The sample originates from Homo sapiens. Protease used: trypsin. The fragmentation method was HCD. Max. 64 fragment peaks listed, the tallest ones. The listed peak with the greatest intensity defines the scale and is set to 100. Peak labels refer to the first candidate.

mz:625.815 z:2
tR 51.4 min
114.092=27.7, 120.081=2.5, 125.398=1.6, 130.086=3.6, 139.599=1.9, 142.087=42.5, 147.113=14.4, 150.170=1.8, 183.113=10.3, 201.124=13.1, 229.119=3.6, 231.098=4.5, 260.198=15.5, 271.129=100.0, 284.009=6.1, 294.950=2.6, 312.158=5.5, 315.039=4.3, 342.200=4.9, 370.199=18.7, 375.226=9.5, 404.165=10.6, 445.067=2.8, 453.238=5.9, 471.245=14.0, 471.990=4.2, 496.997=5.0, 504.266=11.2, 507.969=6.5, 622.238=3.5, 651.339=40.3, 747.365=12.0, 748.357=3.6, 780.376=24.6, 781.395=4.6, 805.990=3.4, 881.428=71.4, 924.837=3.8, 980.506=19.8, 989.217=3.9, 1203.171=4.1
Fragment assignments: 147.113 -> y1 +K, 260.198 -> y2 +I, 375.226 -> y3 +D, 504.266 -> y4 +E, 651.339 -> y5 +F, 780.376 -> y6 +E, 881.428 -> y7 +T, 980.506 -> y8 +V, 142.087 -> b1 +(+42.01)-V, 271.129 -> b2 +E, 370.199 -> b3 +V, 471.245 -> b4 +T, 747.365 -> b6 +EF, 130.086 -> y1-NH3, 453.238 -> b4-H2O, 114.092 -> a1, 342.200 -> a3, 183.113 -> internal VT-H2O, 201.124 -> internal VT, 229.119 -> internal EV, 231.098 -> internal TE, 120.081 -> immonium F
Likeliest peptide: (+42.01)-VEVTEFEDIK, very strong
Modified residues: acetylation on the N-terminus | Elemental formula: C56H87N11O21 | Calculated mass: 1249.6078 Da | Bonds covered: 9 of 9 | Neutral mass: 1249.615 Da | Order taken from the database: none